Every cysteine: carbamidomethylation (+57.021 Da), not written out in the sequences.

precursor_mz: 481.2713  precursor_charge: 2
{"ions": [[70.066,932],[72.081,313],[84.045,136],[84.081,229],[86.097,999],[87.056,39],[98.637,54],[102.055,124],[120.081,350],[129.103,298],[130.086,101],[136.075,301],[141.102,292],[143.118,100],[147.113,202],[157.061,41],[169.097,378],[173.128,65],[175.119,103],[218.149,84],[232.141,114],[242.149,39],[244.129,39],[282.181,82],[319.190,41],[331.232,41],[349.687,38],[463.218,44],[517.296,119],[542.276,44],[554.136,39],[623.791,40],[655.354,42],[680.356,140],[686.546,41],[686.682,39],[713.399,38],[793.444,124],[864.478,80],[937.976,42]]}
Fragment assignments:
147.113 → y1 +K
218.149 → y2 +A
331.232 → y3 +L
517.296 → y5 +GE
680.356 → y6 +Y
793.444 → y7 +L
864.478 → y8 +A
169.097 → b2 +PA
282.181 → b3 +L
129.103 → y1-H2O
130.086 → y1-NH3
141.102 → a2
463.218 → int LYGE
70.066 → imm P
84.045 → imm E-H2O
84.081 → imm K-NH3
86.097 → imm L/I
102.055 → imm E
136.075 → imm Y
Possible peptides:
1) PALYGELAK [confident]
Modified residues: none
Formula: C45H72N10O13
Calculated monoisotopic mass: 960.5280 Da
Matched intensity: 74%
Backbone bonds with an ion: 7 of 8
Peptide ends: one end was not made by the enzyme
Order not fixed by the main ion series: G5-E6

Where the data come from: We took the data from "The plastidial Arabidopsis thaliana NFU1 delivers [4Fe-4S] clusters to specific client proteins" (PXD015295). This sample is of Arabidopsis thaliana origin. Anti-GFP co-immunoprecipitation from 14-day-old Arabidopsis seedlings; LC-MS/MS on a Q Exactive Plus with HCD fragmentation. Experimental condition: material: seedlings; time: 14 days; extract: anti-GFP co-immunoprecipitate. Digest: trypsin. The software merged each recognised isotope cluster into one peak at charge 1.